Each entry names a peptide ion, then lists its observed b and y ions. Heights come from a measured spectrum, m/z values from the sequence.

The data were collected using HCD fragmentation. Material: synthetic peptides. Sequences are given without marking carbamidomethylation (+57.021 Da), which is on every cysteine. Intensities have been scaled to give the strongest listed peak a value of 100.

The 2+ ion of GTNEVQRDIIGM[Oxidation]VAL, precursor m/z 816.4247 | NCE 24
MZ: 1429.710; height: 7; label: b13
MZ: 1330.642; height: 21; label: b12
MZ: 1230.688; height: 6; label: y11
MZ: 1183.607; height: 18; label: b11
MZ: 1131.619; height: 11; label: y10
MZ: 1126.585; height: 100; label: b10
MZ: 1013.501; height: 37; label: b9
MZ: 900.417; height: 15; label: b8
MZ: 750.877; height: 47; label: b14^2+
MZ: 737.390; height: 11; label: y13^2+
MZ: 715.359; height: 47; label: b13^2+
MZ: 665.825; height: 68; label: b12^2+
MZ: 619.348; height: 10; label: y6
MZ: 592.307; height: 30; label: b11^2+
MZ: 507.254; height: 7; label: b9^2+
MZ: 506.264; height: 17; label: y5
MZ: 449.243; height: 4; label: y4
MZ: 402.162; height: 5; label: b4
MZ: 302.207; height: 18; label: y3
MZ: 203.139; height: 12; label: y2
MZ: 132.102; height: 12; label: y1

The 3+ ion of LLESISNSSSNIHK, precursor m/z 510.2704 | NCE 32
MZ: 1173.586; height: 7; label: y11
MZ: 1086.554; height: 8; label: y10
MZ: 973.470; height: 100; label: y9
MZ: 886.438; height: 41; label: y8
MZ: 772.395; height: 54; label: y7
MZ: 708.360; height: 13; label: y13^2+
MZ: 685.363; height: 46; label: y6
MZ: 651.818; height: 30; label: y12^2+
MZ: 598.331; height: 30; label: y5
MZ: 587.297; height: 26; label: y11^2+
MZ: 556.334; height: 1; label: b5
MZ: 543.781; height: 15; label: y10^2+
MZ: 511.299; height: 8; label: y4
MZ: 487.239; height: 34; label: y9^2+
MZ: 443.723; height: 8; label: y8^2+
MZ: 443.250; height: 7; label: b4
MZ: 397.256; height: 11; label: y3
MZ: 386.701; height: 6; label: y7^2+
MZ: 356.218; height: 6; label: b3
MZ: 343.185; height: 2; label: y6^2+
MZ: 299.669; height: 2; label: y5^2+
MZ: 284.172; height: 46; label: y2
MZ: 227.175; height: 72; label: b2
MZ: 147.113; height: 22; label: y1

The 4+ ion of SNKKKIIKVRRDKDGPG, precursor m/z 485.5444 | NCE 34
MZ: 805.497; height: 22; label: y14^2+
MZ: 741.449; height: 83; label: y13^2+
MZ: 677.402; height: 67; label: y12^2+
MZ: 622.046; height: 27; label: b16^3+
MZ: 620.860; height: 100; label: y11^2+
MZ: 618.046; height: 25; label: y16^3+
MZ: 589.695; height: 38; label: b15^3+
MZ: 580.032; height: 81; label: y15^3+
MZ: 570.688; height: 29; label: b14^3+
MZ: 564.318; height: 46; label: y10^2+
MZ: 537.334; height: 77; label: y14^3+
MZ: 494.635; height: 14; label: y13^3+
MZ: 473.235; height: 26; label: y5
MZ: 458.272; height: 12; label: b4
MZ: 406.771; height: 15; label: b7^2+
MZ: 350.229; height: 21; label: b6^2+
MZ: 293.687; height: 20; label: b5^2+
MZ: 230.114; height: 23; label: y3
MZ: 202.082; height: 21; label: b2
MZ: 173.092; height: 44; label: y2

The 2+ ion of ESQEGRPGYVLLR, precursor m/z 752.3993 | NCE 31
MZ: 1329.680; height: 25; label: b12
MZ: 1216.596; height: 16; label: b11
MZ: 1103.512; height: 12; label: b10
MZ: 1004.443; height: 5; label: b9
MZ: 817.493; height: 100; label: y7
MZ: 720.440; height: 4; label: y6
MZ: 687.878; height: 75; label: y12^2+
MZ: 687.306; height: 30; label: b6
MZ: 665.344; height: 2; label: b12^2+
MZ: 663.419; height: 2; label: y5
MZ: 644.362; height: 6; label: y11^2+
MZ: 608.801; height: 6; label: b11^2+
MZ: 580.333; height: 3; label: y10^2+
MZ: 552.259; height: 5; label: b10^2+
MZ: 515.811; height: 63; label: y9^2+
MZ: 502.725; height: 4; label: b9^2+
MZ: 500.355; height: 5; label: y4
MZ: 487.301; height: 2; label: y8^2+
MZ: 474.183; height: 4; label: b4
MZ: 409.250; height: 5; label: y7^2+
MZ: 401.287; height: 7; label: y3
MZ: 345.140; height: 6; label: b3
MZ: 288.203; height: 7; label: y2
MZ: 217.082; height: 2; label: b2
MZ: 175.119; height: 79; label: y1

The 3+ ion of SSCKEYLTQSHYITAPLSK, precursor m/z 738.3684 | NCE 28
MZ: 1244.663; height: 3; label: y11
MZ: 1184.525; height: 12; label: b10
MZ: 1116.605; height: 17; label: y10
MZ: 1097.493; height: 9; label: b9
MZ: 1033.996; height: 12; label: b18^2+
MZ: 1029.573; height: 14; label: y9
MZ: 1020.017; height: 22; label: y17^2+
MZ: 990.480; height: 23; label: b17^2+
MZ: 969.435; height: 10; label: b8
MZ: 940.002; height: 42; label: y16^2+
MZ: 933.938; height: 15; label: b16^2+
MZ: 892.514; height: 69; label: y8
MZ: 885.412; height: 63; label: b15^2+
MZ: 875.954; height: 100; label: y15^2+
MZ: 868.387; height: 25; label: b7
MZ: 849.893; height: 20; label: b14^2+
MZ: 811.433; height: 71; label: y14^2+
MZ: 799.369; height: 44; label: b13^2+
MZ: 755.303; height: 19; label: b6
MZ: 742.827; height: 70; label: b12^2+
MZ: 729.901; height: 30; label: y13^2+
MZ: 729.451; height: 79; label: y7
MZ: 673.359; height: 48; label: y12^2+
MZ: 661.296; height: 63; label: b11^2+
MZ: 622.835; height: 12; label: y11^2+
MZ: 616.366; height: 44; label: y6
MZ: 592.766; height: 4; label: b10^2+
MZ: 592.240; height: 35; label: b5
MZ: 558.806; height: 26; label: y10^2+
MZ: 515.290; height: 37; label: y9^2+
MZ: 485.221; height: 4; label: b8^2+
MZ: 463.197; height: 15; label: b4
MZ: 444.282; height: 80; label: y4
MZ: 347.229; height: 4; label: y3
MZ: 335.102; height: 17; label: b3
MZ: 234.145; height: 85; label: y2
MZ: 175.071; height: 12; label: b2
MZ: 147.113; height: 41; label: y1

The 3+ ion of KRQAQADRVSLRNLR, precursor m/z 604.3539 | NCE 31
MZ: 857.532; height: 5; label: y7
MZ: 818.971; height: 21; label: b14^2+
MZ: 798.422; height: 54; label: b7
MZ: 763.929; height: 16; label: y13^2+
MZ: 762.429; height: 4; label: b13^2+
MZ: 705.408; height: 9; label: b12^2+
MZ: 527.299; height: 4; label: b9^2+
MZ: 507.320; height: 100; label: y8^2+
MZ: 477.765; height: 19; label: b8^2+
MZ: 429.269; height: 10; label: y7^2+
MZ: 402.246; height: 3; label: y3
MZ: 288.203; height: 6; label: y2
MZ: 285.203; height: 9; label: b2
MZ: 175.119; height: 20; label: y1

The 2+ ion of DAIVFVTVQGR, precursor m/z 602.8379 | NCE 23
MZ: 1030.557; height: 1; label: b10
MZ: 1018.604; height: 2; label: y9
MZ: 973.535; height: 1; label: b9
MZ: 905.520; height: 56; label: y8
MZ: 845.477; height: 2; label: b8
MZ: 806.452; height: 100; label: y7
MZ: 746.408; height: 5; label: b7
MZ: 659.383; height: 45; label: y6
MZ: 645.361; height: 11; label: b6
MZ: 560.315; height: 44; label: y5
MZ: 546.292; height: 19; label: b5
MZ: 509.806; height: 6; label: y9^2+
MZ: 459.267; height: 17; label: y4
MZ: 453.264; height: 8; label: y8^2+
MZ: 403.730; height: 2; label: y7^2+
MZ: 399.224; height: 41; label: b4
MZ: 360.199; height: 12; label: y3
MZ: 330.195; height: 1; label: y6^2+
MZ: 300.155; height: 81; label: b3
MZ: 232.140; height: 10; label: y2
MZ: 187.071; height: 11; label: b2
MZ: 175.119; height: 1; label: y1

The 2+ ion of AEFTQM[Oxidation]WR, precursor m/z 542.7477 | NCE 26
MZ: 1013.451; height: 1; label: y7
MZ: 910.376; height: 1; label: b7
MZ: 884.408; height: 100; label: y6
MZ: 737.340; height: 75; label: y5
MZ: 724.297; height: 3; label: b6
MZ: 636.292; height: 48; label: y4
MZ: 577.262; height: 1; label: b5
MZ: 508.234; height: 24; label: y3
MZ: 507.229; height: 6; label: y7^2+
MZ: 449.203; height: 8; label: b4
MZ: 442.708; height: 95; label: y6^2+
MZ: 369.174; height: 10; label: y5^2+
MZ: 361.198; height: 19; label: y2
MZ: 348.155; height: 13; label: b3
MZ: 318.650; height: 6; label: y4^2+
MZ: 201.087; height: 72; label: b2
MZ: 175.119; height: 8; label: y1

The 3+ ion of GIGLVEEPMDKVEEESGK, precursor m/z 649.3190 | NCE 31
MZ: 1506.663; height: 5; label: y13
MZ: 1377.620; height: 5; label: y12
MZ: 1248.578; height: 34; label: y11
MZ: 1151.525; height: 4; label: y10
MZ: 1020.484; height: 7; label: y9
MZ: 905.457; height: 10; label: y8
MZ: 888.422; height: 100; label: y16^2+
MZ: 859.911; height: 12; label: y15^2+
MZ: 803.369; height: 94; label: y14^2+
MZ: 777.362; height: 11; label: y7
MZ: 753.835; height: 50; label: y13^2+
MZ: 699.353; height: 2; label: b13^2+
MZ: 698.372; height: 2; label: b7
MZ: 689.314; height: 21; label: y12^2+
MZ: 678.294; height: 13; label: y6
MZ: 624.792; height: 96; label: y11^2+
MZ: 576.266; height: 2; label: y10^2+
MZ: 549.251; height: 10; label: y5
MZ: 510.746; height: 2; label: y9^2+
MZ: 453.232; height: 3; label: y8^2+
MZ: 440.287; height: 5; label: b5
MZ: 420.209; height: 8; label: y4
MZ: 341.218; height: 14; label: b4
MZ: 291.166; height: 17; label: y3
MZ: 228.134; height: 51; label: b3
MZ: 204.134; height: 9; label: y2
MZ: 171.113; height: 48; label: b2
MZ: 147.113; height: 10; label: y1

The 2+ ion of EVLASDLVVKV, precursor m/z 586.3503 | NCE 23
MZ: 1042.651; height: 1; label: y10
MZ: 943.582; height: 100; label: y9
MZ: 926.519; height: 14; label: b9
MZ: 830.498; height: 89; label: y8
MZ: 827.451; height: 10; label: b8
MZ: 759.461; height: 88; label: y7
MZ: 728.383; height: 4; label: b7
MZ: 672.429; height: 17; label: y6
MZ: 615.298; height: 1; label: b6
MZ: 557.402; height: 7; label: y5
MZ: 527.811; height: 4; label: b10^2+
MZ: 521.829; height: 1; label: y10^2+
MZ: 500.271; height: 3; label: b5
MZ: 472.295; height: 29; label: y9^2+
MZ: 444.318; height: 12; label: y4
MZ: 415.753; height: 3; label: y8^2+
MZ: 413.239; height: 7; label: b4
MZ: 345.250; height: 19; label: y3
MZ: 342.202; height: 15; label: b3
MZ: 246.181; height: 58; label: y2
MZ: 229.118; height: 60; label: b2
MZ: 118.086; height: 4; label: y1

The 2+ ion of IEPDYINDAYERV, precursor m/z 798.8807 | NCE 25
MZ: 1483.670; height: 1; label: y12
MZ: 1354.627; height: 9; label: y11
MZ: 1257.575; height: 1; label: y10
MZ: 1142.548; height: 3; label: y9
MZ: 1031.468; height: 1; label: b9
MZ: 979.484; height: 4; label: y8
MZ: 960.431; height: 1; label: b8
MZ: 866.400; height: 8; label: y7
MZ: 845.404; height: 1; label: b7
MZ: 752.357; height: 2; label: y6
MZ: 742.339; height: 2; label: y12^2+
MZ: 740.341; height: 1; label: b12^2+
MZ: 731.361; height: 1; label: b6
MZ: 677.817; height: 100; label: y11^2+
MZ: 637.330; height: 3; label: y5
MZ: 618.277; height: 1; label: b5
MZ: 571.777; height: 1; label: y9^2+
MZ: 566.293; height: 2; label: y4
MZ: 490.246; height: 1; label: y8^2+
MZ: 455.214; height: 1; label: b4
MZ: 403.230; height: 1; label: y3
MZ: 274.187; height: 1; label: y2
MZ: 243.134; height: 10; label: b2

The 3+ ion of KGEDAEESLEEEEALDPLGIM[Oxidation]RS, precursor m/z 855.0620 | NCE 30
MZ: 1217.517; height: 20; label: b11
MZ: 1088.474; height: 33; label: b10
MZ: 1017.540; height: 23; label: y9
MZ: 959.432; height: 32; label: b9
MZ: 904.456; height: 54; label: y8
MZ: 846.348; height: 19; label: b8
MZ: 789.429; height: 100; label: y7
MZ: 759.316; height: 14; label: b7
MZ: 738.305; height: 26; label: b13^2+
MZ: 692.376; height: 7; label: y6
MZ: 673.783; height: 19; label: b12^2+
MZ: 630.273; height: 10; label: b6
MZ: 609.262; height: 15; label: b11^2+
MZ: 579.292; height: 41; label: y5
MZ: 544.741; height: 9; label: b10^2+
MZ: 452.731; height: 7; label: y8^2+
MZ: 409.186; height: 12; label: y3
MZ: 395.218; height: 34; label: y7^2+
MZ: 106.050; height: 5; label: y1